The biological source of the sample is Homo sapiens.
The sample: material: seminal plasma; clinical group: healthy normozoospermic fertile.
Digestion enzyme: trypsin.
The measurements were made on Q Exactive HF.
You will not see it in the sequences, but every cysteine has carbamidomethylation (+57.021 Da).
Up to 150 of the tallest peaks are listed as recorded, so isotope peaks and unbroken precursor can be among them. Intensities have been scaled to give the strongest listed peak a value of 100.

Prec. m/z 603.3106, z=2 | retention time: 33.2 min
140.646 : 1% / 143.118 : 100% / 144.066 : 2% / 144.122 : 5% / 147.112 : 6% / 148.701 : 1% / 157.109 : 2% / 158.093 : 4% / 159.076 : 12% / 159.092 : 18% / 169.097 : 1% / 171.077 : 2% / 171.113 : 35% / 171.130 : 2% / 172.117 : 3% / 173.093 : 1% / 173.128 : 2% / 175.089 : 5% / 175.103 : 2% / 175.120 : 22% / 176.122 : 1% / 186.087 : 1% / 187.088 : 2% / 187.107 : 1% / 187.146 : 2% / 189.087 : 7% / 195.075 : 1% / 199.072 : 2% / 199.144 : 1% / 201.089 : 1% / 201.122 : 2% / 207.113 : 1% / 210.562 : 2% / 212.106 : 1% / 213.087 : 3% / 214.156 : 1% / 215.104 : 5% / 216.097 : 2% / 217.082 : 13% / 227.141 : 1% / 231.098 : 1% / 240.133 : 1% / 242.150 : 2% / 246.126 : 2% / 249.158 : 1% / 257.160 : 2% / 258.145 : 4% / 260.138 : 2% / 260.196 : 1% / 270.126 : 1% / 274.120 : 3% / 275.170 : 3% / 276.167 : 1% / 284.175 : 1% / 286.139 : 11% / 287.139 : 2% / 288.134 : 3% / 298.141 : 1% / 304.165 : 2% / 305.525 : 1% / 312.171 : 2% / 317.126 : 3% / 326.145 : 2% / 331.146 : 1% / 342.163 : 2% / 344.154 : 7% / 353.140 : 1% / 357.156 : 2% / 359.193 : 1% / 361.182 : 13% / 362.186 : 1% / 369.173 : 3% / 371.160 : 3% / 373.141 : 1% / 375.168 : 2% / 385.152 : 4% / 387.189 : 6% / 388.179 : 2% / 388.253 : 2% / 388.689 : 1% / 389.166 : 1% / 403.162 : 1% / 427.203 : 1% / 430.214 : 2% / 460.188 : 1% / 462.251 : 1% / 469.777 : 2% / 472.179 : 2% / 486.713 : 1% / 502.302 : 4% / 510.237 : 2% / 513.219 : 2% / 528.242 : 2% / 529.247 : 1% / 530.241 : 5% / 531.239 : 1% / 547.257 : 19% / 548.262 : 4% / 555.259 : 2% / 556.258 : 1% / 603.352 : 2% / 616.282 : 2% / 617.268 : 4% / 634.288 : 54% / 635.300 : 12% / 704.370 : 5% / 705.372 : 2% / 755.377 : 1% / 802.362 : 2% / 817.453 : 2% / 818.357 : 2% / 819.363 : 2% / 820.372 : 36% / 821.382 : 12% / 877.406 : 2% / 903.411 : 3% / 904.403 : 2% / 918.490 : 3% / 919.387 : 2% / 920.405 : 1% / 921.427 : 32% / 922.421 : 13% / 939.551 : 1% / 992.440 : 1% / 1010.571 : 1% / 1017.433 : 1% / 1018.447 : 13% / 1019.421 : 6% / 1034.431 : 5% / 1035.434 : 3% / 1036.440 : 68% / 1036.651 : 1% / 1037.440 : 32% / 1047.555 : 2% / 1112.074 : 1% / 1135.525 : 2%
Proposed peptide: SAETLW[Oxidation]NIQK, probability 0.40 / something else, probability 0.60
Assignments:
m/z 147.11: y1
m/z 159.08: b2
m/z 159.09: W immonium
m/z 257.16: y2-H2O
m/z 258.15: y2-NH3
m/z 275.17: y2
m/z 371.16: b4-H2O
m/z 388.25: y3
m/z 389.17: b4
m/z 502.30: y4
m/z 704.37: y5
m/z 705.37: y5 M+1
m/z 817.45: y6
m/z 818.36: b7
m/z 819.36: b7 M+1
m/z 918.49: y7
m/z 1047.56: y8